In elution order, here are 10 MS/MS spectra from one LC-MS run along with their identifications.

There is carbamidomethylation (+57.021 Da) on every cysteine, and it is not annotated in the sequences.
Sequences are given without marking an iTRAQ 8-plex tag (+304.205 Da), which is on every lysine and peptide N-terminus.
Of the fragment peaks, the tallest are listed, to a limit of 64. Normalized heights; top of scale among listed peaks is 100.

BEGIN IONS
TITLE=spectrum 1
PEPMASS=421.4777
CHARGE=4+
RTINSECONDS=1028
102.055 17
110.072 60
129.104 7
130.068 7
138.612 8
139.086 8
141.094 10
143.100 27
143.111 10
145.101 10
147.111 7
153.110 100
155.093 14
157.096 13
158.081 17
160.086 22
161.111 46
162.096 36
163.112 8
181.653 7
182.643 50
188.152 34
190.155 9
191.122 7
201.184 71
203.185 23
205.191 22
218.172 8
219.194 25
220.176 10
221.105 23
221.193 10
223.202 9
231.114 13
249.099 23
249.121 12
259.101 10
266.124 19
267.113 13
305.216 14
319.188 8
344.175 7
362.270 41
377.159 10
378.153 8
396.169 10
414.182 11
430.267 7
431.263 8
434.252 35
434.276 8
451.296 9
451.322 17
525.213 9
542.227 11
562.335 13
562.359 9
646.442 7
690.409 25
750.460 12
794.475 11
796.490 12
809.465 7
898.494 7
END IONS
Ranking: {"EEFEHQQK": "90%"}
Chemical formula: C60[13C]14H115N19[15N]2O23 | Theoretical neutral mass: 1681.8885 Da | Precursor mass error: -4.0 ppm
Marked peaks: [(110.07, "Imm-H"), (434.25, "b1"), (690.41, "y3-NH3"), (451.32, "y1"), (102.06, "Imm-E"), (562.36, "y2-NH3")]

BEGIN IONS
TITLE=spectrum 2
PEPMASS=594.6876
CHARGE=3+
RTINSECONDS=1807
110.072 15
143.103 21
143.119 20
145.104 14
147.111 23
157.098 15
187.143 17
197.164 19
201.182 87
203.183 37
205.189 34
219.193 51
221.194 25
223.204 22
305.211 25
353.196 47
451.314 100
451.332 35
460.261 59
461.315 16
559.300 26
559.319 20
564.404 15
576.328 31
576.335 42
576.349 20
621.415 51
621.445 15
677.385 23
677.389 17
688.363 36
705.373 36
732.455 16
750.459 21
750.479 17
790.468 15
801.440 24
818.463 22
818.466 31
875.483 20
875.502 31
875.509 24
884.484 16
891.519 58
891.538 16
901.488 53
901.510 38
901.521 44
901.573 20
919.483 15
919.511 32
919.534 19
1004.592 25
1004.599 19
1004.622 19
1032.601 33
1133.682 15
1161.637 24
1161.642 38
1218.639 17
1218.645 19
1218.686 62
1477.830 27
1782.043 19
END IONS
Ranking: {"RDELTLEGIK": "99%"}
Chemical formula: C64[13C]14H136N20[15N]2O24 | Theoretical neutral mass: 1781.0508 Da | Precursor mass error: -5.5 ppm
Marked peaks: [(451.31, "y1"), (460.26, "b5^2"), (891.52, "a5"), (621.42, "y3"), (353.20, "b3^2"), (576.34, "b2"), (901.51, "b5-H2O"), (1161.64, "b7"), (688.36, "b3-NH3"), (705.37, "b3"), (1032.60, "b6"), (919.51, "b5"), (818.47, "b4"), (305.21, "cleaved tag"), (801.44, "b4-NH3"), (750.46, "y4"), (559.32, "b2-NH3"), (1782.04, "p"), (1004.60, "a6"), (1218.65, "b8"), (677.39, "a3"), (461.32, "b1"), (732.46, "y4-H2O"), (790.47, "a4"), (564.40, "y2")]

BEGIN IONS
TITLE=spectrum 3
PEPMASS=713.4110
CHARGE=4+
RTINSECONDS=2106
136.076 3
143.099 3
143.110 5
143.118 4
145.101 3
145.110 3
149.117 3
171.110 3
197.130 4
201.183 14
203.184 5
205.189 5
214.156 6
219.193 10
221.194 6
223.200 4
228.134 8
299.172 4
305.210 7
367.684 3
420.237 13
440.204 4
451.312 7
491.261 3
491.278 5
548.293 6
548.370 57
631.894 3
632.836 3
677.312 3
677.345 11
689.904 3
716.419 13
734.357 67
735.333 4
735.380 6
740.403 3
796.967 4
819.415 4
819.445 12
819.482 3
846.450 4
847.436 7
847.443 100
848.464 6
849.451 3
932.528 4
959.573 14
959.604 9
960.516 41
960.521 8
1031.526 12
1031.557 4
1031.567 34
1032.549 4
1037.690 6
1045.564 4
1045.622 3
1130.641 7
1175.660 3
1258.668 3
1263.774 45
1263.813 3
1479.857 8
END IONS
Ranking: {"DAGEGLLAVQITDPEGKPK": "99%"}
Chemical formula: C105[13C]21H212N31[15N]3O39 | Theoretical neutral mass: 2849.6267 Da | Precursor mass error: -4.1 ppm
Marked peaks: [(847.44, "b6"), (734.36, "b5"), (548.37, "y2"), (1263.77, "y6"), (1031.57, "b8"), (420.24, "b1"), (716.42, "internal PEGK"), (819.45, "a6"), (677.35, "b4"), (1479.86, "y8"), (228.13, "internal VQ"), (960.52, "b7"), (1130.64, "b9"), (451.31, "y1"), (305.21, "cleaved tag"), (1037.69, "y4"), (548.29, "b3"), (491.28, "b2"), (932.53, "a7"), (143.12, "internal GL-CO"), (796.97, "y9^2"), (299.17, "internal AVQ"), (689.90, "y7^2"), (171.11, "internal GL")]

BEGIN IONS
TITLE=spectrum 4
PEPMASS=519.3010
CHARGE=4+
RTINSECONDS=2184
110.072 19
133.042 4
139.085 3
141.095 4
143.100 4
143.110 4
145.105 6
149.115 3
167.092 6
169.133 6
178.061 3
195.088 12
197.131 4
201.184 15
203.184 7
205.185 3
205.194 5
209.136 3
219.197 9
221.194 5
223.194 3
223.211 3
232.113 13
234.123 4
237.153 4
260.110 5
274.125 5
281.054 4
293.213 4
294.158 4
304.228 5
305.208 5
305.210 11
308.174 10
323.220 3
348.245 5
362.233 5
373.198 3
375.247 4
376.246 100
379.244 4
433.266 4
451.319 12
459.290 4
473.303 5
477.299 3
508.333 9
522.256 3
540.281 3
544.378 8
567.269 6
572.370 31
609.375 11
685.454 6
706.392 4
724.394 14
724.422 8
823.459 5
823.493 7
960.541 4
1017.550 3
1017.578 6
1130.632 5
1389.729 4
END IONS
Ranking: {"APVICVLGHVDTGK": "99%"}
Chemical formula: C78[13C]14H156N24[15N]2O25S | Theoretical neutral mass: 2073.1866 Da | Precursor mass error: -5.6 ppm
Marked peaks: [(376.25, "b1"), (572.37, "b3"), (110.07, "Imm-H"), (724.39, "b11-H2O^2"), (451.32, "y1"), (195.09, "internal GH"), (305.21, "cleaved tag"), (609.38, "y3"), (508.33, "y2"), (544.38, "a3"), (724.42, "y4"), (823.49, "y5"), (167.09, "internal GH-CO"), (685.45, "b4"), (473.30, "b2"), (1130.63, "y8"), (133.04, "Imm-C(cam)"), (960.54, "y6"), (706.39, "y4-H2O"), (294.16, "internal GHV"), (1389.73, "y10"), (1017.55, "y7")]

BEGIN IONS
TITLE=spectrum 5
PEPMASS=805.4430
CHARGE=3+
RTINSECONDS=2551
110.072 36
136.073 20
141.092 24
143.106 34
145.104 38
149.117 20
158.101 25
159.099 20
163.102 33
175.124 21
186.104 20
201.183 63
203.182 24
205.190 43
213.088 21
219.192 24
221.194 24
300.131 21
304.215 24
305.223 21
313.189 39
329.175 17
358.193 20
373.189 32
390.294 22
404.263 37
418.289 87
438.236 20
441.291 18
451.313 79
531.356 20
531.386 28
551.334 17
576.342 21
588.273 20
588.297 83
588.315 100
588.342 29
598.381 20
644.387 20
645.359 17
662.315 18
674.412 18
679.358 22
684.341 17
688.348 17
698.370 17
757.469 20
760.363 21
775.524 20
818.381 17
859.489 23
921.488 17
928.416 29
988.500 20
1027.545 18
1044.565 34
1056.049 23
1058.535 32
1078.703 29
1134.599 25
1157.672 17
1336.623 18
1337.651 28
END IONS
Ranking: {"IIKDFMIQGGDPTGTGR": "90%"}
Chemical formula: C92[13C]14H176N28[15N]2O31S | Theoretical neutral mass: 2413.3249 Da | Precursor mass error: -7.3 ppm
Marked peaks: [(588.32, "y6"), (418.29, "b1"), (373.19, "y4-NH3"), (1058.54, "y11"), (1078.70, "b4"), (928.42, "y10-NH3"), (531.39, "b2"), (760.36, "y8"), (531.36, "b4-NH3^2"), (1336.62, "y13")]

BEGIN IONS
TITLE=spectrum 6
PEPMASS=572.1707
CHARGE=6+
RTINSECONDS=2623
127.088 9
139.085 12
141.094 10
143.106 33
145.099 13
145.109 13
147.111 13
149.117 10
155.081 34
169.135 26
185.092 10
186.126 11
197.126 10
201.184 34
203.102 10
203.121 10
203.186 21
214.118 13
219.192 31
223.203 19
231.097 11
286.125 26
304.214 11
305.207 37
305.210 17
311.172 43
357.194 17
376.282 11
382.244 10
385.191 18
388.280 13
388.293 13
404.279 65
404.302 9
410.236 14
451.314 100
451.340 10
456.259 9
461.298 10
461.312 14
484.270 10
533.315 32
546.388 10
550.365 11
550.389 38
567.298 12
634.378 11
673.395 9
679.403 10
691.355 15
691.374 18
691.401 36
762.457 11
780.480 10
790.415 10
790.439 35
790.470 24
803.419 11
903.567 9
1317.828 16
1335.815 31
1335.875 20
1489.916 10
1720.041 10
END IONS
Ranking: {"VETGVLKPGMVVTFAPVNVTTEVK": "90%"}
Chemical formula: C135[13C]21H263N36[15N]3O43S | Theoretical neutral mass: 3426.9928 Da | Precursor mass error: -3.6 ppm
Marked peaks: [(451.31, "y1"), (404.28, "b1"), (311.17, "internal PVN"), (550.39, "y2"), (691.40, "b4"), (533.32, "b2"), (286.13, "internal PGM"), (790.47, "b5"), (385.19, "internal PGMV"), (1317.83, "b7-H2O"), (634.38, "b3"), (762.46, "y4-H2O"), (376.28, "a1"), (1489.92, "b9"), (780.48, "y4"), (1720.04, "b11"), (673.40, "b4-H2O")]

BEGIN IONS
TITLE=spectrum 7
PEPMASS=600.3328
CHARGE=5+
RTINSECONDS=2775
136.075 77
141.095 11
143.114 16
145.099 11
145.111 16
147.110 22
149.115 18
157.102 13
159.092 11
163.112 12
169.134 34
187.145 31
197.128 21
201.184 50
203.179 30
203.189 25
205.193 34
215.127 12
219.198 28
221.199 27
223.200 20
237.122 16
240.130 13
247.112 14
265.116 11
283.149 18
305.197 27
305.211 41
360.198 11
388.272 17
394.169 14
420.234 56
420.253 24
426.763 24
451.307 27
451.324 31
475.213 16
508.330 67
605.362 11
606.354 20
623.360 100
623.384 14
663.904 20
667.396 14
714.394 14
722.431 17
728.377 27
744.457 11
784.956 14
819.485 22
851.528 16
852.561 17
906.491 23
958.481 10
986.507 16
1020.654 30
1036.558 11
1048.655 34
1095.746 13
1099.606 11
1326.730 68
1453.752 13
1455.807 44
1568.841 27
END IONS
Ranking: {"DKPVYDELFYTLSPVNGK": "90%"}
Chemical formula: C118[13C]21H217N30[15N]3O39 | Theoretical neutral mass: 2996.6627 Da | Precursor mass error: -11.7 ppm
Marked peaks: [(136.08, "Imm-Y"), (1326.73, "b6"), (508.33, "y2"), (420.23, "b1"), (1455.81, "b7"), (305.21, "cleaved tag"), (1048.66, "b4"), (451.32, "y1"), (1020.65, "a4"), (1568.84, "b8"), (426.76, "b2^2"), (606.35, "b5^2"), (475.21, "internal PVYD"), (784.96, "b8^2"), (605.36, "y3-NH3")]

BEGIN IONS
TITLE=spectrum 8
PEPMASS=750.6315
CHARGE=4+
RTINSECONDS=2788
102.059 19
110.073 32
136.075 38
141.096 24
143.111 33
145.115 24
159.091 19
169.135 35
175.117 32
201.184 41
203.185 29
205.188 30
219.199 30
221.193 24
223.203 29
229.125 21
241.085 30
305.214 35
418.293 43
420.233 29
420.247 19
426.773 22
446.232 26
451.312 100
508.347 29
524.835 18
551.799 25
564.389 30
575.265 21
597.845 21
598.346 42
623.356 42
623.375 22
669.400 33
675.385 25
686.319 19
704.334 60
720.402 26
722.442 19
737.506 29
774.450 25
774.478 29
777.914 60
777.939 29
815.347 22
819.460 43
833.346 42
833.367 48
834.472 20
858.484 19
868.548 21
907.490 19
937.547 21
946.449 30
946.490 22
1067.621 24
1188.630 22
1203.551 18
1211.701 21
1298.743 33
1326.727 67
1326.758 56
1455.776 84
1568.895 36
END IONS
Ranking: {"KMAQQMLDLEEQLEEEEAAR": "99%"}
Chemical formula: C112[13C]14H211N33[15N]2O44S2 | Theoretical neutral mass: 2998.5201 Da | Precursor mass error: -7.7 ppm
Marked peaks: [(704.33, "y6"), (1326.76, "b6"), (833.37, "y7"), (598.35, "b5^2"), (305.21, "cleaved tag"), (1298.74, "a6"), (175.12, "y1"), (946.45, "y8"), (737.51, "b1"), (777.94, "b8^2"), (446.23, "y4"), (815.35, "y7-H2O"), (229.13, "y2-NH3"), (868.55, "b2"), (834.47, "b9^2"), (686.32, "y6-H2O"), (1203.55, "y10")]

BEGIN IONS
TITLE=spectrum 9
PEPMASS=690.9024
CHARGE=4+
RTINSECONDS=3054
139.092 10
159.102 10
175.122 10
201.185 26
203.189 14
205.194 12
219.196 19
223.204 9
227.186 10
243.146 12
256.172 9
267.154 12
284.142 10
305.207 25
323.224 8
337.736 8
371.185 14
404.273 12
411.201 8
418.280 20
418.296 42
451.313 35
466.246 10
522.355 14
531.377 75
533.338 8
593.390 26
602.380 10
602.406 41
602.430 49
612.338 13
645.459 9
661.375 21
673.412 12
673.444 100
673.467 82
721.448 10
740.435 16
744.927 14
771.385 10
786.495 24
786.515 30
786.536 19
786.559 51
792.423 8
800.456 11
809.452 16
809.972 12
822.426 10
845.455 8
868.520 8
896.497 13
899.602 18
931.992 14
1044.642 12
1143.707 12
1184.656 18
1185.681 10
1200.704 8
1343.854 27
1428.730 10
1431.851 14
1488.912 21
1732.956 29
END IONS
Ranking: {"LLAALLEDEGSSGRPLLQAAK": "99%"}
Chemical formula: C108[13C]14H210N32[15N]2O37 | Theoretical neutral mass: 2759.6007 Da | Precursor mass error: -7.3 ppm
Marked peaks: [(673.44, "b4"), (531.38, "b2"), (418.30, "b1"), (451.31, "y1"), (1732.96, "y14"), (593.39, "y3"), (786.54, "b5"), (809.45, "y13^2"), (522.36, "y2"), (1431.85, "y11"), (1143.71, "b8"), (800.46, "y13-H2O^2"), (721.45, "y4"), (645.46, "a4")]

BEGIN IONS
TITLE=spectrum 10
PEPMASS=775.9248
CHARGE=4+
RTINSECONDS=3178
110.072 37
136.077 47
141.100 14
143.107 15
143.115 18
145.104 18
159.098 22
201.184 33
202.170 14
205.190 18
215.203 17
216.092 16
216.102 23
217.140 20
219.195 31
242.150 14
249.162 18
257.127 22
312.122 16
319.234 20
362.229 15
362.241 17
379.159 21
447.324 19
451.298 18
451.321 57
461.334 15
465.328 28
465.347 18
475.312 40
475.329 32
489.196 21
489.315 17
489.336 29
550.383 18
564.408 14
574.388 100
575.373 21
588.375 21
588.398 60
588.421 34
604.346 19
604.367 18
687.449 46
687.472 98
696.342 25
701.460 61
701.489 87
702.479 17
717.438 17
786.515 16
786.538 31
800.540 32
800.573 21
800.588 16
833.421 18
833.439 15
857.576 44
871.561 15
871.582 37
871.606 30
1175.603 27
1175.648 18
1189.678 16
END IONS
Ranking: {"GLVLIAFSQYLQQCPFDEHVK": "99%"}
Chemical formula: C129[13C]14H222N34[15N]2O38S | Theoretical neutral mass: 3099.6677 Da | Precursor mass error: +0.8 ppm
Marked peaks: [(574.39, "b3"), (687.47, "b4"), (451.32, "y1"), (136.08, "Imm-Y"), (687.45, "y3"), (475.31, "b2"), (871.58, "b6"), (110.07, "Imm-H"), (800.54, "b5"), (489.20, "internal PFDE"), (379.16, "internal SQY"), (447.32, "a2"), (550.38, "y2"), (1175.65, "y7"), (362.23, "b1")]

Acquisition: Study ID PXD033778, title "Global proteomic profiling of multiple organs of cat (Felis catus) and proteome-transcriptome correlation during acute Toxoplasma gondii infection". Organism of origin: Felis catus. The sample: time: 7 days post-infection. The digestion used trypsin. Acquisition was done on TripleTOF 5600.